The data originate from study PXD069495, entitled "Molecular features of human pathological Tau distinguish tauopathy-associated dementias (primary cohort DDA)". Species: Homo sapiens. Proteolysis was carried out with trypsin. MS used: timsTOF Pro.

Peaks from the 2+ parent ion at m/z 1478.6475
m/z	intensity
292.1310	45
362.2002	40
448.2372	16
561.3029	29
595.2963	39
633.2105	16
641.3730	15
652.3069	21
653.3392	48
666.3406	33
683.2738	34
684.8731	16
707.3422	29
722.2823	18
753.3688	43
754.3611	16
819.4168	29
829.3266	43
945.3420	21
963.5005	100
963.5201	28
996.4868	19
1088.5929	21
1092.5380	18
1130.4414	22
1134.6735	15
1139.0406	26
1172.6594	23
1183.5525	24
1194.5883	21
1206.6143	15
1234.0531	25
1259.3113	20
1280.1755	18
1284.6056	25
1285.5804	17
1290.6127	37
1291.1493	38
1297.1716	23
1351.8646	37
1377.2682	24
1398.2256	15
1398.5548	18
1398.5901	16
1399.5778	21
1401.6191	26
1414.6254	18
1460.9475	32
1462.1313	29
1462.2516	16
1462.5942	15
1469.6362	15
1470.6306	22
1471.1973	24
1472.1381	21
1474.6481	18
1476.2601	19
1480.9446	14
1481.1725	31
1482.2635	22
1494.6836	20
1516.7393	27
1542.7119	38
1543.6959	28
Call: YMYNQESVDWVGDYNEPLTGFSWR
Estimated probability: 90%
PTMs: none
Calculated monoisotopic mass: 2955.2810 Da
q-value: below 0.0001
Protein's organism: Homo sapiens
Measured neutral mass: 2955.280 Da
Ions assigned: y3 at 448.2372; y4 at 595.2963; y6 at 753.3688; b6 at 829.3266; y8 at 963.5005; y9 at 1092.5380; b9 at 1130.4414; y10 at 1206.6143; b11-NH3 at 1398.5548; prec-H2O 2+ at 1469.6362